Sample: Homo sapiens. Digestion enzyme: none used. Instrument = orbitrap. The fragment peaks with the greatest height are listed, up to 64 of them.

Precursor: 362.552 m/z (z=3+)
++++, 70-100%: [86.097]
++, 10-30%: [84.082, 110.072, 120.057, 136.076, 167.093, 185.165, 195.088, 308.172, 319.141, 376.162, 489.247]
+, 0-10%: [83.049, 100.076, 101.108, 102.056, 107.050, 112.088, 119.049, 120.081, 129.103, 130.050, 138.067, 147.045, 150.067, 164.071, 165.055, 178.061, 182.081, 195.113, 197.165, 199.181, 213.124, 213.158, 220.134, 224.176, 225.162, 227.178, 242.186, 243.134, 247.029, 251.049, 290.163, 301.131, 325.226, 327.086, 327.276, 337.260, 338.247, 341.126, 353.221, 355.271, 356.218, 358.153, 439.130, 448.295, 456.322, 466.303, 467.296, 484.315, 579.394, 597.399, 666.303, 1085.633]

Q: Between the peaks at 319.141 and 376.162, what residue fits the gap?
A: Here the gap is 57.021, a match for glycine (G) with its residue mass of 57.021.

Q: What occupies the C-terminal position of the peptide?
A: Tyrosine, i.e. Y.

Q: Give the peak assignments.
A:
imm. K-NH3	84.082
imm. L/I	86.097
a1	101.108
imm. E	102.056
imm. H	110.072
imm. Y	136.076
y1-H2O	164.071
int. GH-CO	167.093
y1	182.081
int. GH	195.088
int. LL-CO	199.181
b2-H2O	224.176
b2-NH3	225.162
int. LL	227.178
b2	242.186
int. LE	243.134
y2-H2O	301.131
int. LGH	308.172
y2	319.141
a3	327.276
b3-H2O	337.260
b3-NH3	338.247
b3	355.271
int. LLE	356.218
y3-H2O	358.153
y3	376.162
a4	456.322
b4-H2O	466.303
b4	484.315
y4	489.247
b5	597.399
precursor	1085.633

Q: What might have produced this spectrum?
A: {"KLLELLGHY": 0.99}